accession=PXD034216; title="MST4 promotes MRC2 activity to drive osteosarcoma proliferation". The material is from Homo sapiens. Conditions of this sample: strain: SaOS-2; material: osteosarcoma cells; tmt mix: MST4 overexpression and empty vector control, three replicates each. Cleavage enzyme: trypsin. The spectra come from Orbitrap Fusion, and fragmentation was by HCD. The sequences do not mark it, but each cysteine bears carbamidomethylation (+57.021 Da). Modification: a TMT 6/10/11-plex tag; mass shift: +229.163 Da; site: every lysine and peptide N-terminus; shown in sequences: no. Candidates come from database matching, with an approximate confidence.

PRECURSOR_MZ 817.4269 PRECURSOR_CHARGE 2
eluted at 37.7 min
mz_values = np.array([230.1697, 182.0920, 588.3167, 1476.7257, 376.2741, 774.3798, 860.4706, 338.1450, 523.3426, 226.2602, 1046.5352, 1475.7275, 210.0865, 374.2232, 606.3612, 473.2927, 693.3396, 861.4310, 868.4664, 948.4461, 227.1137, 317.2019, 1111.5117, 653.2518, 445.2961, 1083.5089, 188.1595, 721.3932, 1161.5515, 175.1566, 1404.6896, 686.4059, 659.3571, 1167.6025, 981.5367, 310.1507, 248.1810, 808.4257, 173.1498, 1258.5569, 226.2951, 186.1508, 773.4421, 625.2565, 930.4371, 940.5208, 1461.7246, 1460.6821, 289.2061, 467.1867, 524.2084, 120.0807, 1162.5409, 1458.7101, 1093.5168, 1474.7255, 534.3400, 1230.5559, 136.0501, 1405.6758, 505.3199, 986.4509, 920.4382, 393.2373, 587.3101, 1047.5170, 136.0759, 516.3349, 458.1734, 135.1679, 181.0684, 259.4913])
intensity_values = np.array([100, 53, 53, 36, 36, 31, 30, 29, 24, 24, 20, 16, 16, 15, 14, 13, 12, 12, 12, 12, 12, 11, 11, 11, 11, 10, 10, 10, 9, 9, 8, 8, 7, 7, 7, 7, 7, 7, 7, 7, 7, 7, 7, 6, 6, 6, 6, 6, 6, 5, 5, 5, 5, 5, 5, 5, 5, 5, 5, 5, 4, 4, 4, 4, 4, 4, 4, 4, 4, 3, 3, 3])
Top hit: SGVDADSSYFK (firm, 99%)
Mods: only the fixed ones | Chemical formula: C67[13C]8H114N14[15N]2O24 | Explained intensity: 49% | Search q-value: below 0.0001 | Taxon: Homo sapiens | Observed mass: 1632.839 Da
Fragment assignments: 376.2741 -> y1 +K, 523.3426 -> y2 +F, 686.4059 -> y3 +Y, 773.4421 -> y4 +S, 860.4706 -> y5 +S, 1046.5352 -> y7 +AD, 1161.5515 -> y8 +D, 317.2019 -> b1 +S, 374.2232 -> b2 +G, 473.2927 -> b3 +V, 588.3167 -> b4 +D, 659.3571 -> b5 +A, 774.3798 -> b6 +D, 948.4461 -> b8 +SS, 1111.5117 -> b9 +Y, 930.4371 -> b8-H2O, 289.2061 -> a1, 445.2961 -> a3, 1083.5089 -> a9, 808.4257 -> precursor-H2O++, 120.0807 -> Imm-F, 136.0759 -> Imm-Y, 230.1697 -> intact tag